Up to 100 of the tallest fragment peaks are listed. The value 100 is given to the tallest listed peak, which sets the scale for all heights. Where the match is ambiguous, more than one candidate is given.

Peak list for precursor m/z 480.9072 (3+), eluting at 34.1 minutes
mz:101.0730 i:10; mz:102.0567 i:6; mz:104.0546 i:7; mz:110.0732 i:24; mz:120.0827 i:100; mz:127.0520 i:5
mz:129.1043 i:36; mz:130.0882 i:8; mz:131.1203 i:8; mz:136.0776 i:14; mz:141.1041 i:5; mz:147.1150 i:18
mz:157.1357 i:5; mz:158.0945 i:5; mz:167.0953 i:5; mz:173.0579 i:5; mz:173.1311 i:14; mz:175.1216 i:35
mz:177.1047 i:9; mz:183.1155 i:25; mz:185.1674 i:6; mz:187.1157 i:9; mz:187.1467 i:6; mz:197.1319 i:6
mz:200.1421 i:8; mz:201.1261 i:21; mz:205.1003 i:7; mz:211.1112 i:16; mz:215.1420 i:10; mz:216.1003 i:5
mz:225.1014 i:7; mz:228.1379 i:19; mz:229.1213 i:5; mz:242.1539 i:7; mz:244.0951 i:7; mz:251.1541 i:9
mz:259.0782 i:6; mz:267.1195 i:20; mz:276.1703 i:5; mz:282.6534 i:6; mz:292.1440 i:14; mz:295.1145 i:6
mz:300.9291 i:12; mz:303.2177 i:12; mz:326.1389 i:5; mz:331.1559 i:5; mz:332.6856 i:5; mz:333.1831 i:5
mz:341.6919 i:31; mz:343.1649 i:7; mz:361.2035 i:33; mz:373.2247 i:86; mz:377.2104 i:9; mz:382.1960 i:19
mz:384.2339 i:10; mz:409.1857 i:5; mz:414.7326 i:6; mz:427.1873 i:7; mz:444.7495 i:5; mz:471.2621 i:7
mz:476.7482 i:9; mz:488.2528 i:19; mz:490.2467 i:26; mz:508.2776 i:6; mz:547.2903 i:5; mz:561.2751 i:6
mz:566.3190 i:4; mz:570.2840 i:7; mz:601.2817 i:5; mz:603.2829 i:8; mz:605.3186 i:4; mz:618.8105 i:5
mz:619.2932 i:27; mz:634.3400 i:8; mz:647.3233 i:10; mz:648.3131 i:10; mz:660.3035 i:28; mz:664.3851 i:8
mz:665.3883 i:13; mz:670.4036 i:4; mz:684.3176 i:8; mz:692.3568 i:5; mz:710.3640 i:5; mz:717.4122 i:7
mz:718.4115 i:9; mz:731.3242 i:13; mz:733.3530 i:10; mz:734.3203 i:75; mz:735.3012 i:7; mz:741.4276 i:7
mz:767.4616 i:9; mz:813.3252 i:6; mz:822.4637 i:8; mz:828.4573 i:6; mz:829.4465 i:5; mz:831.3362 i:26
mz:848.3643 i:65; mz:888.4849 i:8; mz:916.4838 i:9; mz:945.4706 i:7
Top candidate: FGPH[Carbamidomethyl]TLAGDDPTR, likely, 80% or [Carbamidomethyl]-FGPHTLAGDDPTR, long shot, 10%
Species: Brochothrix thermosphacta
Annotated peaks (top candidate):
mz,ion
110.0732,immonium H
120.0827,immonium F
158.0945,y1-NH3+
175.1216,y1+
177.1047,a2+
187.1157,y3++
205.1003,b2+
242.1539,int. LAG
244.0951,int. AGD
276.1703,y2+
373.2247,y3+
488.2528,y4+
561.2751,y10-H2O++
570.2840,y10++
603.2829,y5+
618.8105,y11++
634.3400,int. PH[Carbamidomethyl]TLAG
647.3233,y12++
660.3035,y6+
692.3568,b6-H2O+
945.4706,y9+

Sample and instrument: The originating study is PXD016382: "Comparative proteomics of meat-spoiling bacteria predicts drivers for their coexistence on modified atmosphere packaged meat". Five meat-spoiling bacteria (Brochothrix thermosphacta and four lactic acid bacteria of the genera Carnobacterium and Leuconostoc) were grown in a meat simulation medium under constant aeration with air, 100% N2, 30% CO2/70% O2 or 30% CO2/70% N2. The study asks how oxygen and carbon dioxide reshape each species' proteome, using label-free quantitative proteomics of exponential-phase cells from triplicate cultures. Sample details: material: bacterial cells; medium: meat simulation medium; time: exponential growth phase. The peptides come from proteins digested with trypsin. Spectra from Q Exactive HF-X, fragmentation method HCD.